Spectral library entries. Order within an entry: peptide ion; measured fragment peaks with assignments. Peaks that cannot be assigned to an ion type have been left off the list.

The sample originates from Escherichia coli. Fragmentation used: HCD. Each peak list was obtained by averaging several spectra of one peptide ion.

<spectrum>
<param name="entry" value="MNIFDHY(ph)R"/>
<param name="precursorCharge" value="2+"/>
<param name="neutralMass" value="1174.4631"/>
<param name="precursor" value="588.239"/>
<masses>86.097 88.040 104.053 110.072 112.087 120.081 136.076 175.119 200.139 218.096 228.134 229.064 233.164 246.090 261.157 359.175 409.154 418.149 465.697 522.718 538.181 555.207 652.224 653.209 670.234 799.291 800.282 817.302 912.379 930.385 1044.425</masses>
<heights>99 5 79 55 2 18 12 28 17 4 5 13 10 100 3 12 13 12 11 10 2 54 2 2 37 7 4 57 2 18 5</heights>
<assignment>"imm. L/I" "imm. D" "imm. M" "imm. H" "imm. R-17" "imm. F" "imm. Y" "y1" "internal-NI-28" "a2" "internal-NI" "b2-17" "internal-IF-28" "b2" "internal-IF" "b3" "y5^2+" "y2" "y6^2+" "y7^2+" "y3-17" "y3" "y4-18" "y4-17" "y4" "y5-18" "y5-17" "y5" "y6-18" "y6" "y7"</assignment>
</spectrum>
Probability correct: 0.99

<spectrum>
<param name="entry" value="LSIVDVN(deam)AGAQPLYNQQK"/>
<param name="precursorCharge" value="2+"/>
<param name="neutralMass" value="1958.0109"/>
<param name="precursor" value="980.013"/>
<masses>136.076 147.113 173.128 183.113 183.149 185.165 201.123 211.144 213.160 226.119 243.109 244.093 257.161 258.145 275.172 282.181 286.141 296.197 300.191 314.172 314.208 315.130 328.188 343.162 374.208 385.220 385.281 386.203 403.230 413.276 415.220 488.251 500.245 510.293 517.273 528.304 663.312 680.336 793.422 873.446 890.473 1001.508 1018.534 1089.567 1129.567 1146.592 1217.630 1315.634 1332.658 1431.729 1546.758</masses>
<heights>20 10 23 13 12 14 47 13 11 4 8 9 7 12 8 8 4 65 9 9 19 10 25 6 9 10 8 16 8 7 21 10 13 14 39 14 6 32 5 20 100 18 8 9 5 31 19 8 39 12 19</heights>
<assignment>"imm. Y" "y1" "a2" "b2-18" "internal-PL-28" "internal-IV-28" "b2" "internal-PL" "internal-IV" "internal-QP" "internal-NQ" "internal-N(deam)AG" "y2-18" "y2-17" "y2" "internal-SIV-18" "internal-VN(deam)A" "b3-18" "internal-SIV" "internal-VDV" "b3" "internal-N(deam)AGA" "internal-IVD" "internal-VN(deam)AG" "internal-PLY" "y3-18" "a4" "y3-17" "y3" "b4" "internal-SIVD" "internal-PLYN" "y4-17" "b5-18" "y4" "b5" "y5-17" "y5" "y6" "y7-17" "y7" "y8-17" "y8" "y9" "y10-17" "y10" "y11" "y12-17" "y12" "y13" "y14"</assignment>
</spectrum>
Probability correct: 0.99